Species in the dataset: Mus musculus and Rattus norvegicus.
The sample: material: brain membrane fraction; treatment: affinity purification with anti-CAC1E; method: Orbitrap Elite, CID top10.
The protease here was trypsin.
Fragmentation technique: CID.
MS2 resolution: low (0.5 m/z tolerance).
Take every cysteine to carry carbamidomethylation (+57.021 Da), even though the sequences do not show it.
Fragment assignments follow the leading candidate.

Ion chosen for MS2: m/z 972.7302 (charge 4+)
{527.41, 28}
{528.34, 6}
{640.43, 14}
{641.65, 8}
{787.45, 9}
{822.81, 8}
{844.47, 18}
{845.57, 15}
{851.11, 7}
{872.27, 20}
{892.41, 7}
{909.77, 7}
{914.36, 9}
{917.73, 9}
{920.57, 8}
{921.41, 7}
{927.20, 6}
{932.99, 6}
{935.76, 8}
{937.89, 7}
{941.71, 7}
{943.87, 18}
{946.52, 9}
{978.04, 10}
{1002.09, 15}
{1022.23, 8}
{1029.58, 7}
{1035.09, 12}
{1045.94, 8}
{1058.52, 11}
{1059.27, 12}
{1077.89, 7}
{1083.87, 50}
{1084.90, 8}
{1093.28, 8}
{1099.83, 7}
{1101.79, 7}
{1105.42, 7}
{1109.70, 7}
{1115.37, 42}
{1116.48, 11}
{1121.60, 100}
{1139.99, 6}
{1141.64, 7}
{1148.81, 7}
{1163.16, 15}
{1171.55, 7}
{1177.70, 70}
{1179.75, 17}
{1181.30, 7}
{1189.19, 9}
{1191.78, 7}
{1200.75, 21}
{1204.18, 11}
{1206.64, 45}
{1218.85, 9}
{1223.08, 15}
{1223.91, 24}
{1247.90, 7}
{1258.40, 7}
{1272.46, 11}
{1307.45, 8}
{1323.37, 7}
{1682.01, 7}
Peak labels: 527.41 is y5, 528.34 is y5 M+1, 640.43 is y6, 787.45 is y7, 822.81 is b14(2+), 844.47 is y8, 872.27 is b23(3+), 943.87 is y18(2+) or y9, 1002.09 is b17(2+), 1058.52 is b18(2+), 1059.27 is y20(2+), 1083.87 is b29(3+), 1115.37 is b19(2+), 1121.60 is b30(3+), 1177.70 is b32(3+), 1179.75 is b20(2+), 1272.46 is b22(2+)
ID: HVLALPDEEAWRPQ(+0.98)QCALLEANASDEVGM(+15.99)LPASPR
Reliability: weak
Competing matches: HVLALPDEEAWRPQQ(+0.98)CALLEANASDEVGM(+15.99)LPASPR - very weak
The peaks do not settle the modification site.
Observed mass: 3886.892 Da